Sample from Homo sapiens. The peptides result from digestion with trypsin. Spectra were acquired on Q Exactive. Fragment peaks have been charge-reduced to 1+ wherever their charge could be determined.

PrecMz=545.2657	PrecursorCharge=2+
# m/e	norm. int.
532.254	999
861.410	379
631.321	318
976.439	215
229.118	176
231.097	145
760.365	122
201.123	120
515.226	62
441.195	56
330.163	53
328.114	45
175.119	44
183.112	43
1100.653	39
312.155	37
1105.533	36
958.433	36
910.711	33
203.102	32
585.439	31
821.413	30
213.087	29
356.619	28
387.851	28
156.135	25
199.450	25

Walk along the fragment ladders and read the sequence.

The precursor is at m/z 545.2657, its charge is 2+, and its neutral mass is 1088.517 Da.

y ladder as read from the C-terminus, with water plus a proton (19.018) as the base:
y1 175.119: +156.101 = R
y? 532.254: +357.135 = a gap (residues unknown)
y? 631.321: +99.067 = V
y? 760.365: +129.044 = E
y? 861.410: +101.045 = T
y? 976.439: +115.029 = D
MH+ exceeds the last y ion by 113.09, corresponding to L/I

b series, reading in from the N-terminus, initial value a proton (1.007):
b2 229.118: +228.111 = a gap that fits D + L/I, or E + V, or M + P (order open)
b3 330.163: +101.045 = T

Reading, N- to C-terminus: LDTEV(357.135 Da)R (unresolved stretches are given as masses). Any L could be I.

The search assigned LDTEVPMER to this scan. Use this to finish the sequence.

357.135 = PME (calculated 357.136)
Calculated mass 1088.517 Da; observed 1088.517 Da.

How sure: 0.99
Peak annotations: y1 175.119 | y4 532.254 | y5 631.321 | y6 760.365 | y7 861.410 | y8 976.439 | b2 229.118 | b3 330.163 | y4-NH3 515.226 | y8-H2O 958.433 | b3-H2O 312.155 | b4-H2O 441.195 | a2 201.123 | int. TE-CO 203.102 | int. TE-H2O 213.087 | int. TE 231.097